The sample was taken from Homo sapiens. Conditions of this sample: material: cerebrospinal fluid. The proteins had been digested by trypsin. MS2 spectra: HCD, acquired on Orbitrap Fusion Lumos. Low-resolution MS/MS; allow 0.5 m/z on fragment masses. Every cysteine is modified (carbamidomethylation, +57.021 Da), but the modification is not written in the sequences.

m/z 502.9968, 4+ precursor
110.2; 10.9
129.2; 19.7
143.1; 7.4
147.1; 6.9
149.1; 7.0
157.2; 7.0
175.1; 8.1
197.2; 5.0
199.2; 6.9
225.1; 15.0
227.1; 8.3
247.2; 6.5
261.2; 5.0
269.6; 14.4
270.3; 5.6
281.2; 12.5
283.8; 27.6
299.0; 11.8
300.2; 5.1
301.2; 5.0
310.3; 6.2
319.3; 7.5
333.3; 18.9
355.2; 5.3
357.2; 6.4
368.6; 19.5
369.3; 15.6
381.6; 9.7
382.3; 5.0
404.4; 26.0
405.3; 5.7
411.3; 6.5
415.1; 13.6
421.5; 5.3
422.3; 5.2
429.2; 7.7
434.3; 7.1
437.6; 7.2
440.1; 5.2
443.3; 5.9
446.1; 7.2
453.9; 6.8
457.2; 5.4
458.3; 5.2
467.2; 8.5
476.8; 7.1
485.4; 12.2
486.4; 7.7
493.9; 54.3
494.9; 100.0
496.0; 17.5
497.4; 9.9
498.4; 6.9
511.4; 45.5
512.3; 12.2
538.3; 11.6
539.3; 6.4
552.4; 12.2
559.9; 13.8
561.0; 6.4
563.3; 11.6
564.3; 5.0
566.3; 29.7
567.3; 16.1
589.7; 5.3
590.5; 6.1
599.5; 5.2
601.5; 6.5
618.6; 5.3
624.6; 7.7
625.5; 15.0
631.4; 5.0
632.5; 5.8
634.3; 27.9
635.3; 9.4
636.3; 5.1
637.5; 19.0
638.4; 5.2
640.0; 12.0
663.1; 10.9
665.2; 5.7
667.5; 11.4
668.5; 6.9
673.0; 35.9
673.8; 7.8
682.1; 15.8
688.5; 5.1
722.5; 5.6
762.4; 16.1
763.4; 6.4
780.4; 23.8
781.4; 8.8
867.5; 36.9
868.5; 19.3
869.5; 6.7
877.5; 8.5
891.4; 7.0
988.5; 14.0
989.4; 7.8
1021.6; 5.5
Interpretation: HYQHVAAVDPEKAQ[+0.9840]QMR
Conf.: high
Other candidates: HYQHVAAVDPEKAQQ[+0.9840]MR (very low)
The peaks do not settle the modification site.
Chemical formula: C86H133N27O27S | Cleavages seen: 13 of 16 | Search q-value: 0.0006 | Taxon: Homo sapiens | Observed mass: 2007.958 Da | Residues the ladder does not order: H1-Q3, Q15-M16
Interpreted peaks, assuming the first: 157.2 y1-H2O, 175.1 y1, 283.8 b4++, 333.3 b5++, 368.6 b6++ or y9+++, 404.4 b7++, 429.2 b3, 434.3 y3, 494.9 y8++, 511.4 b9++, 538.3 a4, 552.4 y9++, 559.9 b10++, 563.3 y4, 564.3 y4 M+1, 566.3 b4, 634.3 y5, 635.3 y5 M+1, 637.5 y11++, 665.2 b5, 673.0 y12++, 688.5 b12++, 722.5 y13++, 762.4 y6, 763.4 y6 M+1, 891.4 y7, 988.5 y8, 989.4 y8 M+1, 1021.6 b9